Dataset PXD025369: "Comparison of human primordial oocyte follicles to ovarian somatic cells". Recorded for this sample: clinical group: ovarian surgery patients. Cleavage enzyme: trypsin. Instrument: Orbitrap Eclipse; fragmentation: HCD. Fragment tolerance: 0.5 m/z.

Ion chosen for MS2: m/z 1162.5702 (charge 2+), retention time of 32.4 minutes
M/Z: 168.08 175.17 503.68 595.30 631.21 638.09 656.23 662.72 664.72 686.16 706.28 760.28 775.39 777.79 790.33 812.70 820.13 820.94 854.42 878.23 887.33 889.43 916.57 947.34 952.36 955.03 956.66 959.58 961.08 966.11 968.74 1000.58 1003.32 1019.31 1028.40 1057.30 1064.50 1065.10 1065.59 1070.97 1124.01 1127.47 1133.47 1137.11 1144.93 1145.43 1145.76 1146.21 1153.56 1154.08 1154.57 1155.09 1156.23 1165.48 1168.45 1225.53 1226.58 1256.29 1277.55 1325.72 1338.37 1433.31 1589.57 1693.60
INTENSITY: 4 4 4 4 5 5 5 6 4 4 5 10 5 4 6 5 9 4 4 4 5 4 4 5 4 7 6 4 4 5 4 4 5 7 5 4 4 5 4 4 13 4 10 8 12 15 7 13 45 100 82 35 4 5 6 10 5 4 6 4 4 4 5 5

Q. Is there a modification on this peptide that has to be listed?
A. No, there is none to report.

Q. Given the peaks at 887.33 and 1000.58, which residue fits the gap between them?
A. A difference of 113.25 is observed; it matches leucine or isoleucine (L/I), residue mass 113.08.

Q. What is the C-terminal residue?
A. Arginine, i.e. R.

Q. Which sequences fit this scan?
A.
  QSAERNSNLVGAAHEELQQSR 99%

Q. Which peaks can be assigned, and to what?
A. 175.17: y1, 631.21: y5, 662.72: y12++, 686.16: b6, 760.28: y6, 820.13: y15++, 887.33: b8, 889.43: y7, 955.03: y17++, 1000.58: b9, 1153.56: parent-H2O++, 1168.45: y10, 1225.53: y11, 1226.58: y11 M+1, 1693.60: b16

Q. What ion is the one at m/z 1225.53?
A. Peak at m/z 1225.53, assigned y11: the last 11 residues (GAAHEELQQSR), charge 1+.